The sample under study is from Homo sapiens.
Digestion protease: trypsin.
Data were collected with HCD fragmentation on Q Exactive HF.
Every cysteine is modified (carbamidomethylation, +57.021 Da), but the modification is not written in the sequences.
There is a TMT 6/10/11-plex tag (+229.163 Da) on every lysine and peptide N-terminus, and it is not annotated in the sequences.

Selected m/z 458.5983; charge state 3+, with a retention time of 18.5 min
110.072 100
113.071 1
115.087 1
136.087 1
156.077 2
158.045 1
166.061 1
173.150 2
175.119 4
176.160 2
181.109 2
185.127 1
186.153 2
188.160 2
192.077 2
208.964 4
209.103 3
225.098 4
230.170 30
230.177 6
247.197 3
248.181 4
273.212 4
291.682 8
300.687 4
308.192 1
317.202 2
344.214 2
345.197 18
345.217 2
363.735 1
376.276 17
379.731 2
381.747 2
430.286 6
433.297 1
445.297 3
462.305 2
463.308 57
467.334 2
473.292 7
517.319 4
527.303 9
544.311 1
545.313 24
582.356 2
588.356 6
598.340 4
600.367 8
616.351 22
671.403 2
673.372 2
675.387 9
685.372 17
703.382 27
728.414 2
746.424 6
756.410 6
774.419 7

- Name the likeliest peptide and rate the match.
  DLSASAHSK (confidence 0.99)

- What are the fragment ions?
    110.072 Imm-H
  463.308 y2
  230.170 intact tag
  703.382 b5
  545.313 b3
  616.351 b4
  345.197 b1
  376.276 y1
  685.372 b5-H2O
  675.387 a5
  527.303 b3-H2O
  600.367 y3
  291.682 y3-H2O(2+)
  774.419 b6
  756.410 b6-H2O
  430.286 a2
  588.356 a4
  746.424 a6
  225.098 HS internal
  300.687 y3(2+)
  598.340 b4-H2O
  517.319 a3
  445.297 y2-H2O
  209.103 AH internal
  582.356 y3-H2O
  181.109 AH-CO internal
  317.202 a1
  671.403 y4

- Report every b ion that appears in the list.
  b1, b3, b4, b5 and b6.

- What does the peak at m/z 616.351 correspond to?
  The ion b4 gives the peak at m/z 616.351; it corresponds to the first 4 residues (DLSA), charge 1+.